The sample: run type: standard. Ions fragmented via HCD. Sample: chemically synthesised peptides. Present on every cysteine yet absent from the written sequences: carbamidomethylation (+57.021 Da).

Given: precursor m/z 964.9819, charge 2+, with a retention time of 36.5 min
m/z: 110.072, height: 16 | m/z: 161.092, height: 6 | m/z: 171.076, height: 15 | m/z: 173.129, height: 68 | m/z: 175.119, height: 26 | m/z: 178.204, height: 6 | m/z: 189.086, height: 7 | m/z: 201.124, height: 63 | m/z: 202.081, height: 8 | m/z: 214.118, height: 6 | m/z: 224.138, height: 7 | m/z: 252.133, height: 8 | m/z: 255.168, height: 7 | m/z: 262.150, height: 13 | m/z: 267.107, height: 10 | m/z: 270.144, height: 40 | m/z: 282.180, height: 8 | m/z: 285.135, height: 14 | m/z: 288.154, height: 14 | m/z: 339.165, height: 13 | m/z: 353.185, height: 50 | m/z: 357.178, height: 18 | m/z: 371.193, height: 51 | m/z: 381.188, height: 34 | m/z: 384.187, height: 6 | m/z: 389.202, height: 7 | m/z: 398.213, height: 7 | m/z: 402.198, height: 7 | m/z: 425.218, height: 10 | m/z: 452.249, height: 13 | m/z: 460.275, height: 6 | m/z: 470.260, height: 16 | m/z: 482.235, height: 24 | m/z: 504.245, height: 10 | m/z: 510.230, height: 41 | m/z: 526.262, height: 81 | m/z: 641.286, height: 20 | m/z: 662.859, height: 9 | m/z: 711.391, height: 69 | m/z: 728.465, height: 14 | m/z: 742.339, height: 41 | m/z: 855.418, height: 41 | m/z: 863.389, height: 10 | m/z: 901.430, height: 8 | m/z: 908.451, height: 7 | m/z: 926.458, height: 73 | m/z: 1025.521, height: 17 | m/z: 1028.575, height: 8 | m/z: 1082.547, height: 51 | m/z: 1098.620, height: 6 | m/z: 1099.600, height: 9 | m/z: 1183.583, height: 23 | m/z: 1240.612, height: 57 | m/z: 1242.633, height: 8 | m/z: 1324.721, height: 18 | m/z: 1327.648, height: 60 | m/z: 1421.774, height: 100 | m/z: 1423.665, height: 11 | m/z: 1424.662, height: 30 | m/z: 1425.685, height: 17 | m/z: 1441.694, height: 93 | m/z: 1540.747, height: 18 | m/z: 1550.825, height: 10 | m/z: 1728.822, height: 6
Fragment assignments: 175.119 (y1); 262.150 (y2); 425.218 (y3); 526.262 (y4); 641.286 (y5); 742.339 (y6); 855.418 (y7); 926.458 (y8); 1025.521 (y9); 1082.547 (y10); 1183.583 (y11); 1240.612 (y12); 1327.648 (y13); 1441.694 (y14); 1540.747 (y15); 1728.822 (y17); 201.124 (b2); 288.154 (b3); 389.202 (b4); 908.451 (y8-H2O); 1423.665 (y14-H2O); 1424.662 (y14-NH3); 270.144 (b3-H2O); 371.193 (b4-H2O); 470.260 (b5-H2O); 173.129 (a2); 161.092 (internal ST-CO); 171.076 (internal ST-H2O); 189.086 (internal ST); 202.081 (internal NS); 214.118 (internal VN); 402.198 (internal STVN)
Top hit: SLSTVNSGTGVALTDTYSR
Confidence in the match: 99%
Modified residues: none | Chemical formula: C80H133N23O32 | Theoretical neutral mass: 1927.9487 Da | Share of listed intensity explained: 63% | Cleavages seen: 17 of 18